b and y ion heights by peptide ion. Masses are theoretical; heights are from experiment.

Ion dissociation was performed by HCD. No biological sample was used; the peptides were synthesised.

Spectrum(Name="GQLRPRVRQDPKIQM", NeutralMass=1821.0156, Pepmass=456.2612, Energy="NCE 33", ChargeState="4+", Mz=[150.058, 186.087, 278.117, 321.870, 354.717, 364.556, 402.899, 424.240, 435.250, 455.272, 456.591, 477.948, 482.302, 515.643, 519.296, 546.319, 546.331, 558.329, 603.844, 616.349, 652.371, 716.418], rel=[103, 27, 14, 13, 6, 14, 999, 9, 126, 9, 11, 157, 31, 74, 7, 21, 21, 90, 254, 64, 15, 35], ion=["y1", "b2", "y2", "b8^3", "b6^2", "b9^3", "b10^3", "y10^3", "b11^3", "b4", "y11^3", "b12^3", "b8^2", "b13^3", "y4", "y13^3", "b9^2", "b14^3", "b10^2", "y5", "b11^2", "b12^2"])

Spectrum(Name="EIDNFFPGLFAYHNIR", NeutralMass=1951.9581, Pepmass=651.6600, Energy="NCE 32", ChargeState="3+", Mz=[175.119, 243.134, 270.156, 288.203, 351.688, 358.161, 402.246, 460.741, 472.204, 517.283, 539.305, 545.793, 594.320, 619.272, 667.854, 702.368, 741.388, 766.341, 773.405, 798.410, 855.923, 920.474, 1033.558, 1090.579, 1187.632, 1334.700], rel=[52, 58, 22, 27, 23, 11, 80, 85, 13, 59, 185, 116, 999, 24, 231, 212, 11, 3, 260, 5, 11, 262, 41, 116, 340, 22], ion=["y1", "b2", "y4^2", "y2", "y5^2", "b3", "y3", "y7^2", "b4", "y8^2", "y4", "y9^2", "y10^2", "b5", "y11^2", "y5", "y12^2", "b6", "y6", "y13^2", "y14^2", "y7", "y8", "y9", "y10", "y11"])

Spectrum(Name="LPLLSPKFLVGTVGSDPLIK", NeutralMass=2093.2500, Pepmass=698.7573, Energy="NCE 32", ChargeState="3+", Mz=[147.113, 211.144, 260.197, 324.228, 373.281, 414.745, 437.312, 448.784, 470.334, 505.326, 524.344, 543.314, 554.860, 672.393, 729.414, 737.437, 749.492, 785.964, 812.969, 828.483, 829.480, 886.022, 896.560, 929.530, 942.564, 986.552, 991.090, 1009.644, 1085.620, 1108.713, 1165.734, 1198.704, 1266.782, 1345.773], rel=[101, 615, 145, 418, 21, 36, 95, 86, 965, 58, 141, 14, 45, 232, 999, 30, 41, 109, 21, 302, 211, 89, 125, 142, 140, 545, 62, 135, 136, 63, 25, 45, 55, 38], ion=["y1", "b2", "y2", "b3", "y3", "y8^2", "b4", "b8^2", "y4", "b9^2", "b5", "y11^2", "b10^2", "y6", "y7", "y14^2", "b7", "y15^2", "b16^2", "y8", "y16^2", "y17^2", "b8", "y9", "y18^2", "y10", "y19^2", "b9", "y11", "b10", "b11", "y12", "b12", "y13"])

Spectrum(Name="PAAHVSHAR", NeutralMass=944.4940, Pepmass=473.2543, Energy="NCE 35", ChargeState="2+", Mz=[169.097, 175.119, 240.134, 353.691, 377.193, 389.209, 424.728, 470.247, 476.262, 569.315, 706.374, 777.411, 848.449], rel=[748, 999, 390, 557, 217, 559, 237, 694, 197, 632, 282, 343, 732], ion=["b2", "y1", "b3", "y6^2", "b4", "y7^2", "y8^2", "y4", "b5", "y5", "y6", "y7", "y8"])

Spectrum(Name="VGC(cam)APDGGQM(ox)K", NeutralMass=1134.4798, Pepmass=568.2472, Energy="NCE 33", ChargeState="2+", Mz=[157.097, 317.128, 374.668, 388.165, 410.187, 536.250, 651.277, 748.329, 819.367, 1036.419], rel=[49, 374, 152, 58, 44, 141, 148, 999, 156, 91], ion=["b2", "b3", "y7^2", "b4", "y8^2", "y5", "y6", "y7", "y8", "y10"])

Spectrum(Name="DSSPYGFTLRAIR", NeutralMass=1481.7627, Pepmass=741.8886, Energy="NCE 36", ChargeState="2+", Mz=[175.119, 203.066, 288.203, 290.098, 359.240, 365.240, 387.151, 438.774, 467.285, 515.341, 597.343, 628.425, 640.859, 684.375, 729.473, 876.541, 933.563, 1096.626, 1124.537, 1193.679, 1195.574, 1308.658], rel=[394, 69, 31, 21, 76, 9, 12, 26, 54, 10, 380, 9, 156, 999, 35, 11, 60, 41, 35, 58, 29, 35], ion=["y1", "b2", "y2", "b3", "y3", "y6^2", "b4", "y7^2", "y8^2", "y4", "y10^2", "y5", "y11^2", "y12^2", "y6", "y7", "y8", "y9", "b10", "y10", "b11", "b12"])

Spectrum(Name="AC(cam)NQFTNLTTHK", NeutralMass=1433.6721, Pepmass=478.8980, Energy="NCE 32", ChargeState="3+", Mz=[147.113, 232.075, 243.637, 284.172, 300.179, 346.118, 357.201, 385.219, 407.725, 474.177, 481.259, 486.267, 545.288, 599.351, 602.309, 621.245, 682.325, 713.394, 722.293, 814.442, 836.336, 961.510, 1089.569], rel=[177, 742, 57, 568, 55, 124, 51, 462, 105, 511, 76, 999, 28, 461, 84, 212, 82, 652, 37, 630, 48, 484, 36], ion=["y1", "b2", "y4^2", "y2", "y5^2", "b3", "y6^2", "y3", "y7^2", "b4", "y8^2", "y4", "y9^2", "y5", "y10^2", "b5", "y11^2", "y6", "b6", "y7", "b7", "y8", "y9"])

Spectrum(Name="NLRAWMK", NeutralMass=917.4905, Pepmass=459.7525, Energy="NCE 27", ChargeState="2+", Mz=[147.113, 228.134, 278.153, 321.180, 384.235, 386.700, 402.731, 455.272, 464.233, 535.270, 641.352, 691.371, 772.392, 804.455], rel=[608, 38, 235, 90, 77, 26, 51, 110, 33, 59, 708, 137, 999, 40], ion=["y1", "b2", "y2", "b5^2", "b3", "b6^2", "y6^2", "b4", "y3", "y4", "b5", "y5", "b6", "y6"])

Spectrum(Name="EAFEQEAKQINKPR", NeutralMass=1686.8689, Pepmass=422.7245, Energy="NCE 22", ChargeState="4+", Mz=[175.119, 200.637, 201.087, 257.658, 272.172, 295.187, 314.200, 318.866, 348.155, 361.880, 378.230, 400.267, 404.567, 447.581, 477.796, 496.604, 514.310, 520.283, 542.317, 605.257, 606.346, 627.394, 670.868, 755.452], rel=[5, 4, 20, 7, 44, 10, 7, 60, 4, 39, 18, 20, 282, 569, 89, 999, 39, 74, 115, 4, 135, 9, 59, 6], ion=["y1", "y3^2", "b2", "y4^2", "y2", "y7^3", "y5^2", "y8^3", "b3", "y9^3", "y6^2", "y3", "y10^3", "y11^3", "y8^2", "y12^3", "y4", "y13^3", "y9^2", "b5", "y10^2", "y5", "y11^2", "y6"])

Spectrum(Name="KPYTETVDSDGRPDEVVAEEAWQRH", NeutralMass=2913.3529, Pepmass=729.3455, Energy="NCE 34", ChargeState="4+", Mz=[156.077, 226.155, 312.178, 313.662, 349.180, 389.218, 413.701, 440.236, 478.223, 490.266, 513.741, 563.275, 564.257, 593.624, 619.309, 626.316, 660.977, 675.320, 697.353, 699.319, 720.356, 781.360, 819.425, 826.395, 845.881, 889.932, 895.416, 920.435, 929.427, 934.452, 944.950, 947.446, 955.438, 980.468, 990.962, 1026.475, 1044.990, 1048.475, 1109.511, 1125.544, 1136.511, 1145.030, 1148.533, 1263.578], rel=[999, 151, 124, 78, 107, 92, 47, 250, 59, 48, 89, 29, 17, 55, 58, 361, 33, 29, 362, 17, 92, 92, 63, 272, 456, 114, 479, 21, 59, 89, 181, 24, 210, 205, 72, 220, 127, 81, 51, 38, 61, 26, 47, 35], ion=["y1", "b2", "y2", "y4^2", "y5^2", "b3", "y6^2", "y3", "y7^2", "b4", "y8^2", "y9^2", "b15^3", "y15^3", "b5", "y4", "y17^3", "b12^2", "y5", "y18^3", "b6", "b14^2", "b7", "y6", "b15^2", "y15^2", "b16^2", "b24^3", "y24^3", "b8", "b17^2", "y16^2", "y7", "b18^2", "y17^2", "y8", "b19^2", "y18^2", "b20^2", "y9", "b10", "b21^2", "y20^2", "y22^2"])

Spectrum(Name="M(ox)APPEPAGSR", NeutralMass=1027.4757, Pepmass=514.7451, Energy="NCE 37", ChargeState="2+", Mz=[175.119, 219.080, 244.135, 262.151, 316.133, 319.172, 357.182, 390.210, 405.709, 487.262, 616.305, 713.358, 810.410, 881.448], rel=[49, 150, 76, 7, 43, 30, 262, 29, 999, 751, 117, 700, 717, 36], ion=["y1", "b2", "y5^2", "y2", "b3", "y3", "y7^2", "y4", "y8^2", "y5", "y6", "y7", "y8", "y9"])